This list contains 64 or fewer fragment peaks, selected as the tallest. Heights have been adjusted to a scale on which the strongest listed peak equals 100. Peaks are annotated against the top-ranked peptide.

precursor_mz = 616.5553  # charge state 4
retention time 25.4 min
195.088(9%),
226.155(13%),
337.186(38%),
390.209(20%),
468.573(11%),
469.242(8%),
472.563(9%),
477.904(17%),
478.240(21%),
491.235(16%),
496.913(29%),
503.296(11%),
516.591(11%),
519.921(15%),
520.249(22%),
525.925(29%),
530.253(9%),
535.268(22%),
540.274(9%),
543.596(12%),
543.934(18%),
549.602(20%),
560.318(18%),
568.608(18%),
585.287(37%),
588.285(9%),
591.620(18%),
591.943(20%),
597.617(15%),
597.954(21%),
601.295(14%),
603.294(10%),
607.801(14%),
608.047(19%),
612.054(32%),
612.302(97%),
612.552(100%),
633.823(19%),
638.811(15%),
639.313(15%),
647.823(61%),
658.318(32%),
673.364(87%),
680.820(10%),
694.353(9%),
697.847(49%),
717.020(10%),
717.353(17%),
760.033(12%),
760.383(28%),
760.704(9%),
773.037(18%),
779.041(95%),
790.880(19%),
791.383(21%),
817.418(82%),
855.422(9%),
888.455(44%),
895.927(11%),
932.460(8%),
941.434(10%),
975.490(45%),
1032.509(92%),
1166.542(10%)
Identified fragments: no assignments
Match: none found

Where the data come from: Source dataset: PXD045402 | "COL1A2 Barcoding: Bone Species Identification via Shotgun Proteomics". The sample: material: bone; organism: Xiphias gladius (swordfish); extract: EDTA-decalcified, heat-gelatinized collagen, trypsin digest. The protease used was trypsin. The measurements used Q Exactive as the mass spectrometer and HCD for fragmentation.